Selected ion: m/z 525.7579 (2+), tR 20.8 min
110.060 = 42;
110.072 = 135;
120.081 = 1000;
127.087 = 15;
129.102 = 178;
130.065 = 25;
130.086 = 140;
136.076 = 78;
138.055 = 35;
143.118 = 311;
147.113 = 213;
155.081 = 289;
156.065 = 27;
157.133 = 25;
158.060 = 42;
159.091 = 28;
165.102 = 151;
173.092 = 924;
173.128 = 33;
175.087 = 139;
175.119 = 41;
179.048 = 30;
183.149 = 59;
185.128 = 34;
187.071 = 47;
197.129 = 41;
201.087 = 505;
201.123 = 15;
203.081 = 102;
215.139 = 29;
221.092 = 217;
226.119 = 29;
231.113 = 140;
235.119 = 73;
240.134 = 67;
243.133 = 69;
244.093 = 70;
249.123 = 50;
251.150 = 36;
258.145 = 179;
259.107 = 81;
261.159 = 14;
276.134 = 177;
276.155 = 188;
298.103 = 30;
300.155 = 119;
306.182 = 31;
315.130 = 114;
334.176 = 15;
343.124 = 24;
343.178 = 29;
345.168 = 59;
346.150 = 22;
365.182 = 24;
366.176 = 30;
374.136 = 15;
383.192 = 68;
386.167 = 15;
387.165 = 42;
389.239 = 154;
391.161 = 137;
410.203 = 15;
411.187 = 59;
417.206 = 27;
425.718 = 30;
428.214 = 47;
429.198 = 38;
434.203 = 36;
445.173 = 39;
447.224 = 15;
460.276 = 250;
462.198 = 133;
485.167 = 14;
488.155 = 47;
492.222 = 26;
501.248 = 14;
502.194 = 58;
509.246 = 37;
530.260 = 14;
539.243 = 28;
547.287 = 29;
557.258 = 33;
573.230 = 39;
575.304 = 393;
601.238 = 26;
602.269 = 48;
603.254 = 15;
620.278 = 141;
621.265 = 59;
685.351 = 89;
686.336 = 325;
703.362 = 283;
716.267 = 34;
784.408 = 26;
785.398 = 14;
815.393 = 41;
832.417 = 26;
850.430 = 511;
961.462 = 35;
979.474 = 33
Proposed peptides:
1. AEFQDALEK (very strong, 99%)
Chemical formula: C46H71N11O17 | Mass error: -1.6 ppm | Matched intensity: 65% | Bonds covered: 8 of 8 | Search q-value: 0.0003 | Observed mass: 1049.501 Da | Order not fixed by the main ion series: none
Ion assignments:
imm(F) 120.081
y1-H2O 129.102
y1-NH3 130.086
y1 147.113
int. AL-CO 157.133
a2 173.092
int. AL 185.128
int. DA 187.071
b2 201.087
int. LE-CO 215.139
int. LE 243.133
int. QD 244.093
y2-H2O 258.145
int. FQ 276.134
y2 276.155
int. DAL 300.155
int. QDA 315.130
y6-H2O 2+ 343.178
y3 389.239
int. FQD 391.161
y7-NH3 2+ 417.206
y7 2+ 425.718
int. QDAL 428.214
int. DALE 429.198
y4 460.276
int. FQDA 462.198
b5-H2O 573.230
y5 575.304
y6-H2O 685.351
y6-NH3 686.336
y6 703.362
y7-H2O 832.417
y7 850.430
y8-H2O 961.462
y8 979.474

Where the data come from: Sample: Homo sapiens. The sample: material: sputum. Proteins were digested with trypsin. These spectra were measured on Q Exactive HF.